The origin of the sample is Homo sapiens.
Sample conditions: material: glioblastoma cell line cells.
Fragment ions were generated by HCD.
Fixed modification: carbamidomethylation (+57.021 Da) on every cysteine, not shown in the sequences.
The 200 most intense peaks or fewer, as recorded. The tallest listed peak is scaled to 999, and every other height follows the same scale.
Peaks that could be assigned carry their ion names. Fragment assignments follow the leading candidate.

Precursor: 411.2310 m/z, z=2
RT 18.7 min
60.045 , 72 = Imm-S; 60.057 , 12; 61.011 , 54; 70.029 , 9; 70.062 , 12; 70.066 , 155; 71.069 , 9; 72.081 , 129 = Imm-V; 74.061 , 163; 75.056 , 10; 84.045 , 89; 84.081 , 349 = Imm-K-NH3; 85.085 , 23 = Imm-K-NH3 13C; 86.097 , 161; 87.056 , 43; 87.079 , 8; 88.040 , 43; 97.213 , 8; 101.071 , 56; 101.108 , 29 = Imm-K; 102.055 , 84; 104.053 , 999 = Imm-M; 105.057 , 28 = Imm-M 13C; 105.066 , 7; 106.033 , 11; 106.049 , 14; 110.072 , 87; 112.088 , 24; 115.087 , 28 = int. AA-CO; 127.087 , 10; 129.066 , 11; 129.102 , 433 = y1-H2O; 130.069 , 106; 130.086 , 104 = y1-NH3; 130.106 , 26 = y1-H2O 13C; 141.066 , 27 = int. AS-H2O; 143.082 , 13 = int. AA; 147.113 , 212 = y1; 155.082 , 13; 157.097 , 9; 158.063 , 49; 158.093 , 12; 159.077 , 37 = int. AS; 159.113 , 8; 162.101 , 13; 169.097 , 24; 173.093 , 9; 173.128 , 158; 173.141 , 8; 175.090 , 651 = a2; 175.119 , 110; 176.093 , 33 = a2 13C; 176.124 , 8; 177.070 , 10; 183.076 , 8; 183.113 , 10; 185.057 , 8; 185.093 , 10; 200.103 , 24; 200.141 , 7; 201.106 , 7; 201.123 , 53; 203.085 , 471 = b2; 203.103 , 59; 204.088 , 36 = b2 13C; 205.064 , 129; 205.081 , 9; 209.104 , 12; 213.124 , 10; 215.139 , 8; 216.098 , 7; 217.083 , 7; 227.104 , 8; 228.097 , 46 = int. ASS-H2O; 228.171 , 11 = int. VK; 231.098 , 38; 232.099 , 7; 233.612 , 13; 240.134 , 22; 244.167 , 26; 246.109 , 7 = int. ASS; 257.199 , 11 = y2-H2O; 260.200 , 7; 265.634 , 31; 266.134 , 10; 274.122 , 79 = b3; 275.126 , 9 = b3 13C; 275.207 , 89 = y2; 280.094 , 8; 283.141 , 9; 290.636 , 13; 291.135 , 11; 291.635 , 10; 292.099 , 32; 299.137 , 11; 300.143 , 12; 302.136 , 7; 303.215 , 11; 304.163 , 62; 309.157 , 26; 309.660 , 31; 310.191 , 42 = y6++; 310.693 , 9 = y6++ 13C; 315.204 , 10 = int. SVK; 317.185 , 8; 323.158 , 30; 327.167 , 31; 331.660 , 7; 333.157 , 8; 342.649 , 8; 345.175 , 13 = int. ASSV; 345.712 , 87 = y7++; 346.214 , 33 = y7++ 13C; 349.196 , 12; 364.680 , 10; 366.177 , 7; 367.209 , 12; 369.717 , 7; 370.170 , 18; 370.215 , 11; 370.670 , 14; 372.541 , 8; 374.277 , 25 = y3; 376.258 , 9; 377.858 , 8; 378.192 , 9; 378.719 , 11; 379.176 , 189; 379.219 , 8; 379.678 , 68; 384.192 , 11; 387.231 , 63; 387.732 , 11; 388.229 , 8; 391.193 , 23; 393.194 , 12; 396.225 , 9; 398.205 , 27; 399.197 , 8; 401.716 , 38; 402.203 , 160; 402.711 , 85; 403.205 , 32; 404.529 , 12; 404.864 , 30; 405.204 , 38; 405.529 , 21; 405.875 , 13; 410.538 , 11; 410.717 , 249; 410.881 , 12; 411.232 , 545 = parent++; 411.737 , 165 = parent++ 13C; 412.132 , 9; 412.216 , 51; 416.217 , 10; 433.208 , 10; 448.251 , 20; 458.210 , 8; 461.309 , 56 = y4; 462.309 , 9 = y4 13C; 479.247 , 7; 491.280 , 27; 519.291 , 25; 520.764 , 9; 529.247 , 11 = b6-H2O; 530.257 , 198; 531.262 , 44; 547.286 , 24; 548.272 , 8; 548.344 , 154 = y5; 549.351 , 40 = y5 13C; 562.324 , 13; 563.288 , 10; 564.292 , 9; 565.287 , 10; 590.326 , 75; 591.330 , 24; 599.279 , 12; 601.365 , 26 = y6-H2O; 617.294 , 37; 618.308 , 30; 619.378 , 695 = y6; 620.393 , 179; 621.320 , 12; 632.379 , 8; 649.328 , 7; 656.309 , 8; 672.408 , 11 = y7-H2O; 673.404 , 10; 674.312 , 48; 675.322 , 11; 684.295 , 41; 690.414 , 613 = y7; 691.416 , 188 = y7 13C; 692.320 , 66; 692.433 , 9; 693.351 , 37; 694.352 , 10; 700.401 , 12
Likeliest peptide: MAASSVKK
Confidence: 99%
Modifications: none; Elemental formula: C34H64N10O11S; Error: -0.3 ppm; Matched intensity: 58%; Cleavages seen: 7 of 7; From protein: Myb-binding protein 1A (MYBBP1A, Q9BQG0); Position in protein: 253-260